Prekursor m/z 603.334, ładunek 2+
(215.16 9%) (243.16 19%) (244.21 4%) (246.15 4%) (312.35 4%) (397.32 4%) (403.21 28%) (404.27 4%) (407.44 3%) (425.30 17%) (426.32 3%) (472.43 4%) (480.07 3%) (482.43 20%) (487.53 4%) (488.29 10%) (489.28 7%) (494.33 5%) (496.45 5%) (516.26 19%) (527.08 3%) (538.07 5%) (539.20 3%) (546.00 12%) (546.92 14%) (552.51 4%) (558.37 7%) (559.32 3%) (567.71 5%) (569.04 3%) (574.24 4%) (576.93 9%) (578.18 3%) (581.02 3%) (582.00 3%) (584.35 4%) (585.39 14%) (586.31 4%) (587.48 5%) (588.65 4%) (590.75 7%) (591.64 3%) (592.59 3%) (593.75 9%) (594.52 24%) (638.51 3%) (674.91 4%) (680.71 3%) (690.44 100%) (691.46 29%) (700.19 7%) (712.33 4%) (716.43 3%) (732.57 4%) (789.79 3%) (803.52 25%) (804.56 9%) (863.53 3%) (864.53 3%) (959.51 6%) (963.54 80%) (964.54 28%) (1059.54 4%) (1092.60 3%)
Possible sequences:
1. IEC[+57.0215]IPVSFLK (confident)
Modified residues: carbamidomethylation on C3
Elemental formula: C56H92N12O15S
Calculated monoisotopic mass: 1204.6526 Da
Explained intensity: 67%
Backbone bonds with an ion: 6 of 9
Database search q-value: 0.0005
Stretches of unproven order: P5-V6, S7-L9
Fragment matches:
  215.16 a2
  243.16 b2
  403.21 b3
  404.27 b3+i
  482.43 y8^2
  488.29 a4
  494.33 y4
  516.26 b4
  546.92 y9^2
  594.52 parent-H2O^2
  690.44 y6
  691.46 y6+i
  712.33 b6
  803.52 y7
  804.56 y7+i
  963.54 y8
  964.54 y8+i
  1059.54 b9
  1092.60 y9

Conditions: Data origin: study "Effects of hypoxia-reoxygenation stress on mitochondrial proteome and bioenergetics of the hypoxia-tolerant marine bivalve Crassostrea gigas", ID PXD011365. The sample is from Magallana gigas. Sample conditions: material: gill mitochondria; extract: phosphoprotein-enriched mitochondrial proteins. Peptides were generated by digestion with trypsin. Fragment m/z values are accurate only to about 0.5.